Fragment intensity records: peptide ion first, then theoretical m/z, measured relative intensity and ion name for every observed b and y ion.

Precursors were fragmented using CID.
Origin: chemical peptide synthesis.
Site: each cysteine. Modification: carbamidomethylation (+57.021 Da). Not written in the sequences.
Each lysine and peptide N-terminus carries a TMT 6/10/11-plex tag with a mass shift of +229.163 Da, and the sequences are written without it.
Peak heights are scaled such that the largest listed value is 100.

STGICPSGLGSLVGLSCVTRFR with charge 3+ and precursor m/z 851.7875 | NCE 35
317.20 8 b1+
322.19 10 y2+
339.71 5 y5++
418.25 8 b2+
419.72 3 y6++
463.24 10 y7++
475.27 18 b3+
519.78 3 y8++
548.29 7 y9++
579.34 5 y4+
588.36 54 b4+
597.82 7 y10++
654.37 8 y11++
678.40 2 y5+
697.88 13 y12++
726.39 8 y13++
748.39 100 b5+
782.94 18 y14++
811.45 34 y15++
838.44 15 y6+
845.44 3 b6+
903.49 80 y17++
925.47 13 y7+
932.47 20 b7+
983.50 67 y18++
989.49 36 b8+
1038.55 7 y8+
1040.05 13 y19++
1068.56 57 y20++
1095.57 15 y9+
1102.58 28 b9+
1116.59 33 b20++
1119.08 51 y21++
1159.60 10 b10+
1190.12 51 b21++
1194.64 5 y10+
1246.63 15 b11+
1359.71 15 b12+
1458.78 10 b13+
1515.80 3 b14+

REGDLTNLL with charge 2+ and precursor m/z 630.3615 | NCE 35
245.19 1 y2+
386.27 3 b1+
400.73 2 b5++
451.25 8 b6++
460.28 2 y4+
508.27 100 b7++
515.31 3 b2+
564.81 43 b8++
572.34 1 b3+
573.36 29 y5+
687.36 25 b4+
688.39 7 y6+
800.45 3 b5+
901.49 3 b6+
1015.54 11 b7+
1128.62 1 b8+

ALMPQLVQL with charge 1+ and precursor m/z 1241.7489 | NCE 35
414.29 18 b2+
545.33 55 b3+
642.38 1 b4+
697.42 24 y6+
770.44 30 b5+
828.46 4 y7+
883.53 61 b6+
941.55 2 y8+
982.60 100 b7+
1110.65 55 b8+

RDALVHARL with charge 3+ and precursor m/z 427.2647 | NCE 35
193.64 1 b1++
248.65 2 y4++
251.15 8 b2++
286.67 1 b3++
298.19 1 y5++
343.21 2 b4++
359.24 2 y3+
390.25 100 y7++
392.75 3 b5++
461.28 5 b6++
496.30 8 y4+
595.37 2 y5+
779.49 2 y7+

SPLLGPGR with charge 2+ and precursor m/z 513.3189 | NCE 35
175.12 11 y1+
317.20 57 b1+
329.19 6 y3+
355.22 1 y7++
386.21 19 y4+
414.26 1 b2+
499.30 19 y5+
527.34 27 b3+
612.38 13 y6+
640.42 60 b4+
697.44 53 b5+
709.44 100 y7+
851.52 17 b7+

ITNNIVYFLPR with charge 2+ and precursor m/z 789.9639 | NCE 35
272.17 9 y2+
343.25 39 b1+
385.26 7 y3+
444.30 11 b2+
532.32 10 y4+
558.34 9 b3+
618.84 6 y10++
672.39 41 b4+
695.39 22 y5+
785.47 2 b5+
794.46 10 y6+
884.54 44 b6+
907.54 10 y7+
1021.58 13 y8+
1047.60 29 b7+
1135.63 17 y9+
1194.67 25 b8+
1236.67 100 y10+
1307.76 27 b9+
1404.81 5 b10+

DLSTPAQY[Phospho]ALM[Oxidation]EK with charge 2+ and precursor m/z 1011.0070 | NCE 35
345.20 53 b1+
376.28 27 y1+
458.28 63 b2+
505.32 18 y2+
540.26 1 y6++
545.31 53 b3+
646.36 100 b4+
652.35 12 y3+
688.33 5 y9++
738.85 1 y10++
743.41 4 b5+
765.44 9 y4+
814.45 17 b6+
836.47 13 y5+
838.91 4 y12++
942.51 14 b7+
1079.50 10 y6+
1185.54 7 b8+
1207.56 4 y7+
1256.58 8 b9+
1278.60 22 y8+
1369.66 14 b10+
1375.65 90 y9+
1476.70 16 y10+
1516.70 5 b11+
1563.73 14 y11+
1645.74 9 b12+
1676.82 15 y12+